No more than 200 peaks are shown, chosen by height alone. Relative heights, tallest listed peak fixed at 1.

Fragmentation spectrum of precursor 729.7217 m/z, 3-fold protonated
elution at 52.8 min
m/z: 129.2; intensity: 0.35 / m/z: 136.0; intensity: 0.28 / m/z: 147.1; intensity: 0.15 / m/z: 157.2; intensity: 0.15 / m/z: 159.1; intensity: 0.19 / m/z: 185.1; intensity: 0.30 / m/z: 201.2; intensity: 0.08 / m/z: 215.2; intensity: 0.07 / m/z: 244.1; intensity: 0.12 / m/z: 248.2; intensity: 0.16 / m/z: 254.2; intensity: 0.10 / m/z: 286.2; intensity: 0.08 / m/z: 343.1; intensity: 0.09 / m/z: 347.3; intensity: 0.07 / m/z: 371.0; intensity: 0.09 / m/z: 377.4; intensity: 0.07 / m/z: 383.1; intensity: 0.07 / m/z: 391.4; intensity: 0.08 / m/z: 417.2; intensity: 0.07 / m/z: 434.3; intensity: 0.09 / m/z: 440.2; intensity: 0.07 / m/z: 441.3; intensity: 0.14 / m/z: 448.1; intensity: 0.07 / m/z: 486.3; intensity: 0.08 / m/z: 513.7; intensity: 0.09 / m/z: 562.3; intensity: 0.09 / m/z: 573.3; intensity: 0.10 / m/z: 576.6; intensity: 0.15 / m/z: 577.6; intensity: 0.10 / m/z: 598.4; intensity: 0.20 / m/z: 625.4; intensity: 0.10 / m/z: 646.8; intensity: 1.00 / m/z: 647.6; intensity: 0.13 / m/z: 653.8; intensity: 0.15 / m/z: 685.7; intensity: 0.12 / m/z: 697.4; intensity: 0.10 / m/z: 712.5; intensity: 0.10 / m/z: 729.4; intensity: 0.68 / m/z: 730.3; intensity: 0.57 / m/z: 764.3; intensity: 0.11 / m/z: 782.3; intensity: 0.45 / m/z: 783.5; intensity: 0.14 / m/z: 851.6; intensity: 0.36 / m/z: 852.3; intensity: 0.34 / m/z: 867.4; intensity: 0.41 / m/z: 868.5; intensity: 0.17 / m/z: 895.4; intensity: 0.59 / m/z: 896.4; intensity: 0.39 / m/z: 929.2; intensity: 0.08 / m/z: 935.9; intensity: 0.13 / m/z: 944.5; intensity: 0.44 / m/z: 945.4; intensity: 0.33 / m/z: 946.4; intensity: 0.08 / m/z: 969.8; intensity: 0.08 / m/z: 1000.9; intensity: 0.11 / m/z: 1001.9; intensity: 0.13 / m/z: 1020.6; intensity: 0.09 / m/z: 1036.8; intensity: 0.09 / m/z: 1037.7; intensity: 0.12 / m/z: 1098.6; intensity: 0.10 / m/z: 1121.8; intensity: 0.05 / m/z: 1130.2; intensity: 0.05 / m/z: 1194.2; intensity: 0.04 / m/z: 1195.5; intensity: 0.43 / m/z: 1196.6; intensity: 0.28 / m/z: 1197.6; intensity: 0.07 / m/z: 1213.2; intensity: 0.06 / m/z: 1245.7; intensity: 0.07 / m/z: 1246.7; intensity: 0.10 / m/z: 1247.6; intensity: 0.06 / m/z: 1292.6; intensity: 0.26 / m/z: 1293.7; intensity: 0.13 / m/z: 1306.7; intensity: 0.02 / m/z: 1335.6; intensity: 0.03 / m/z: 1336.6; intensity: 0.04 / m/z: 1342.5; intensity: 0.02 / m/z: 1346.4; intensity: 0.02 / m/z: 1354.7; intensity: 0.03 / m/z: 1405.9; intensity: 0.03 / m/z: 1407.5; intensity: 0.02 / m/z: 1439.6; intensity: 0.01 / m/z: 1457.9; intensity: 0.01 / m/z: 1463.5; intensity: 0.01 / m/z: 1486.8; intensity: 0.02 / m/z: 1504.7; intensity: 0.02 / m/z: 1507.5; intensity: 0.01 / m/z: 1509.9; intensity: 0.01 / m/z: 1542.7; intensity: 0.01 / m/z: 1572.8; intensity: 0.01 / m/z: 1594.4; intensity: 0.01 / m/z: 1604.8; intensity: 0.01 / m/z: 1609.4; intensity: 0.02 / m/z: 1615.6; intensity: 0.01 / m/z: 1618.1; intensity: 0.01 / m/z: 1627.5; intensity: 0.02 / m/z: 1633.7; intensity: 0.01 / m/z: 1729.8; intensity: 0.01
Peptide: IEGRPGATLPPMDFSKLETK
Estimated confidence: 98%
Mods: none
Elemental formula: C97H159N25O30S
Precursor mass error: +1.2 ppm
Bond coverage: 9 of 19
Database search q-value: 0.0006
Taxon: Xenopus laevis
Measured neutral mass: 2186.143 Da
Matched peaks: 129.2: y1-18; 147.1: y1; 215.2: a2; 248.2: y2; 448.1: b9^2+; 598.4: y10^2+; 646.8: y11^2+; 764.3: b8-18; 782.3: b8; 783.5: b8 13C; 867.4: a9; 895.4: b9; 896.4: b9 13C; 935.9: y17-17^2+ or y17-18^2+; 944.5: y17^2+; 1037.7: y19^2+; 1098.6: y9; 1195.5: y10; 1196.6: y10 13C; 1292.6: y11; 1293.7: y11 13C; 1335.6: b13

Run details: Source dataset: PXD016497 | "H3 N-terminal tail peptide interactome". This one is from Xenopus laevis. The peptides come from proteins digested with trypsin. Acquisition details: instrument Orbitrap Fusion, fragmentation HCD. Fragments were measured at unit resolution, so match them within 0.5 m/z.